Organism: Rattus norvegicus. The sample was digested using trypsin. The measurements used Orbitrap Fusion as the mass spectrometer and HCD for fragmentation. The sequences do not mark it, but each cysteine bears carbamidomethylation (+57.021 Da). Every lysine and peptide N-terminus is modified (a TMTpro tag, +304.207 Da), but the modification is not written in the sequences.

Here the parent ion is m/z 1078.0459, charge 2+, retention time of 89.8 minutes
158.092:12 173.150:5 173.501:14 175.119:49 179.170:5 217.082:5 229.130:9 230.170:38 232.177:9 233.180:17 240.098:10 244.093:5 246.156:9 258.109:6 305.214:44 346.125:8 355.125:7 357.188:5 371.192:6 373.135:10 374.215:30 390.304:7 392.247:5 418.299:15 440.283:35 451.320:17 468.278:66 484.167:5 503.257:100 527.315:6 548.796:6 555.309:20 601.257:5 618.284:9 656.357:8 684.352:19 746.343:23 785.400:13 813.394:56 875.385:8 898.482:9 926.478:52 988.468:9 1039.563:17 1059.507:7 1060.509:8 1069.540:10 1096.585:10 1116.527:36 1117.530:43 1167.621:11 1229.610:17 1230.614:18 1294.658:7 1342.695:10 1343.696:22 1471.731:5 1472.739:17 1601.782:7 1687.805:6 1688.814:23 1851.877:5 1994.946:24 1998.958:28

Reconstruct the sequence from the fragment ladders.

In neutral form, the 2+ precursor at m/z 1078.0459 has a mass of 2154.077 Da.

Starting from water plus a proton (19.018), the y series reads from the C-terminus:
y1 175.119: +156.101 = R
y2 246.156: +71.037 = A
y3 374.215: +128.059 = Q
y4 503.257: +129.042 = E
y5 618.284: +115.027 = D
y6 746.343: +128.059 = Q
y7 875.385: +129.042 = E
y8 988.468: +113.083 = L/I
y9 1059.507: +71.039 = A
y10 1116.527: +57.020 = G
y11 1229.610: +113.083 = L/I
y12 1342.695: +113.085 = L/I
y13 1471.731: +129.036 = E
y15 1687.805: +216.074 = tentatively D + T, or E + S, order unknown
Taking the last y ion from MH+ leaves 467.28 = Y with the terminal +304.21

b series (read from the N-terminus; start 1.007, a proton):
b1 468.278: +467.271 = Y with the terminal +304.21
b2 555.309: +87.031 = S
b3 684.352: +129.043 = E
b4 813.394: +129.042 = E
b5 926.478: +113.084 = L/I
b6 1039.563: +113.085 = L/I
b7 1096.585: +57.022 = G
b8 1167.621: +71.036 = A

Peptide: YSEELIGALEQDEQAR | calculated mass: 2154.077 Da. These steps cannot tell L from I.

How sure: near certain, 99%
What each peak is:
158.092,y1-NH3
175.119,y1
217.082,int(SE)
229.130,y2-NH3
240.098,int(EQ-H2O)
244.093,int(QD)
246.156,y2
258.109,int(EQ)
305.214,tag ion
346.125,int(SEE)
355.125,int(EQD-H2O)
357.188,y3-NH3
371.192,int(LEQ)
373.135,int(EQD)
374.215,y3
440.283,a1
468.278,b1
503.257,y4
527.315,a2
555.309,b2
601.257,y5-NH3
618.284,y5
656.357,a3
684.352,b3
746.343,y6
785.400,a4
813.394,b4
875.385,y7
898.482,a5
926.478,b5
988.468,y8
1039.563,b6
1059.507,y9
1060.509,y9+i
1069.540,precursor-NH3^2
1096.585,b7
1116.527,y10
1117.530,y10+i
1167.621,b8
1229.610,y11
1230.614,y11+i
1342.695,y12
1471.731,y13
1687.805,y15